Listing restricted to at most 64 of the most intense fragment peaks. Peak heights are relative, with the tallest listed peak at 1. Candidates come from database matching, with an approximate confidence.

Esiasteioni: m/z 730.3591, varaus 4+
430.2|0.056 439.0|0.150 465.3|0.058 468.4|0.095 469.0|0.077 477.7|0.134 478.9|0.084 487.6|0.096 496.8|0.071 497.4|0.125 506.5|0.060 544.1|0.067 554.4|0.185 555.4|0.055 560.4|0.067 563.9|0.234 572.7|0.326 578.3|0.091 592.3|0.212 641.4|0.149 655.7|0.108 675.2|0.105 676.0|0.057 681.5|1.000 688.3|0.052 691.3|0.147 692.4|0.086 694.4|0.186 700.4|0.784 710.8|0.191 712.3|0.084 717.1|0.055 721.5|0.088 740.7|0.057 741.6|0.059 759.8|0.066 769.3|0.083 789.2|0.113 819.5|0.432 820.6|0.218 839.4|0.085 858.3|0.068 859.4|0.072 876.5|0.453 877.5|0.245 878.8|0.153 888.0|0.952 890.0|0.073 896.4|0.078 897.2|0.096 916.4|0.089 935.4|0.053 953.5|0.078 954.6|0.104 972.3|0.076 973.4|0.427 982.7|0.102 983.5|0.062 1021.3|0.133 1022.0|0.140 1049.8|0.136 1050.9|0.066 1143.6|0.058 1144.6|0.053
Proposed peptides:
* (+229.16)-GFSGLQGPP(+15.99)GPPGSP(+15.99)GEQGPSGASGPAGPR | outside chance, 15%
* (+229.16)-GFSGLQGPPGPP(+15.99)GSP(+15.99)GEQGPSGASGPAGPR | outside chance, 10%
* (+229.16)-GFSGLQGPP(+15.99)GPP(+15.99)GSPGEQGPSGASGPAGPR | outside chance, 5%
Fragment ions, taking the likeliest candidate: y5 at 497.4, y6 at 554.4, y7 at 641.4, y8 at 712.3, y9 at 769.3, y11 at 953.5, y23 2+ at 1022.0, b4 at 578.3, b5 at 691.3, b6 at 819.5, b7 at 876.5, b10 at 1143.6, y8-H2O at 694.4, y10-NH3 at 839.4, y11-H2O at 935.4, b4-H2O at 560.4, b7-NH3 at 859.4, b15-H2O 2+ at 789.2, y22 2+ or b8 at 973.4, y6 13C at 555.4, b5 13C at 692.4, b6 13C at 820.6, b7 13C at 877.5, b10 13C at 1144.6

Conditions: The sample originates from Homo sapiens. Proteolytic enzyme: trypsin. Recorded with CID fragmentation (instrument: Orbitrap Fusion Lumos). Low-resolution MS/MS; allow 0.5 m/z on fragment masses.